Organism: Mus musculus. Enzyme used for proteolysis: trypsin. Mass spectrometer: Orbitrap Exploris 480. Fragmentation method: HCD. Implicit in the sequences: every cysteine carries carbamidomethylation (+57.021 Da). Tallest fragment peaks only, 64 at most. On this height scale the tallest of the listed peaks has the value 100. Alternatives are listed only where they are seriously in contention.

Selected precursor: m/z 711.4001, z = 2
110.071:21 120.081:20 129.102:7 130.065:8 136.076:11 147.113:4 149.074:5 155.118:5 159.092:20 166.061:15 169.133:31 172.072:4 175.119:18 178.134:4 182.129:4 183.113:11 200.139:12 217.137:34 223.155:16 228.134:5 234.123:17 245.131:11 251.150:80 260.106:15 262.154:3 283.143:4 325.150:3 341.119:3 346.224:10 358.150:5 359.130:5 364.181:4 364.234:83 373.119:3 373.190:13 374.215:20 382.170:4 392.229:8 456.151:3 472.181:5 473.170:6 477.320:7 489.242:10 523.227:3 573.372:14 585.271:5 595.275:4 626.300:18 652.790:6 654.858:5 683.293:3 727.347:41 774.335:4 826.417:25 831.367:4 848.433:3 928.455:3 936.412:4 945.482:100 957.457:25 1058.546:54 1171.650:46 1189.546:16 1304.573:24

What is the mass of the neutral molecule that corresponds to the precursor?
In daltons, 1420.786, from (m/z − 1.00728) × 2.

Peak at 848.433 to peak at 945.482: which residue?
The step is 97.049; proline (P) has residue mass 97.053 and matches it.

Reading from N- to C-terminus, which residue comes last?
Arginine (R)

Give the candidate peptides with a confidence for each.
LHLLPCDVLVSR
Confidence: 99%

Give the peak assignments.
110.071 -> immonium H, 175.119 -> y1, 223.155 -> a2, 251.150 -> b2, 262.154 -> y2, 346.224 -> b3-H2O, 364.234 -> b3, 373.119 -> internal PCD, 477.320 -> b4, 573.372 -> y5, 585.271 -> internal PCDVL, 654.858 -> y11 2+, 848.433 -> y7, 928.455 -> y8-NH3, 945.482 -> y8, 1171.650 -> y10

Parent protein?
Ribonuclease H2 subunit C (Rnaseh2c, Q9CQ18), residues 29 to 40.